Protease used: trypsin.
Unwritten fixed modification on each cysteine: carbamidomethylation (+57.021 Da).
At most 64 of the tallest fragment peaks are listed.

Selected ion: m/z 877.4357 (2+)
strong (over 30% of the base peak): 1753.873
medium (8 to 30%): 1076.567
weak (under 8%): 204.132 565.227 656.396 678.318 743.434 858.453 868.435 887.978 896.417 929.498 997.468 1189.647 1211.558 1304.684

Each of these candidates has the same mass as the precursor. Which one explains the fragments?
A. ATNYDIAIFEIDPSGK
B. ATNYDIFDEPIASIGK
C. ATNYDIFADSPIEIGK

Answer: C (ATNYDIFADSPIEIGK). Matching the b and y ions to the spectrum gives 6 for A, 7 for B and 11 for C.

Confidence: confident, 99%
Ions assigned: {"204.132": "y2", "565.227": "b5", "656.396": "y6", "678.318": "b6", "743.434": "y7", "858.453": "y8", "868.435": "p-H2O++", "896.417": "b8", "929.498": "y9", "1076.567": "y10", "1189.647": "y11", "1304.684": "y12", "1753.873": "p"}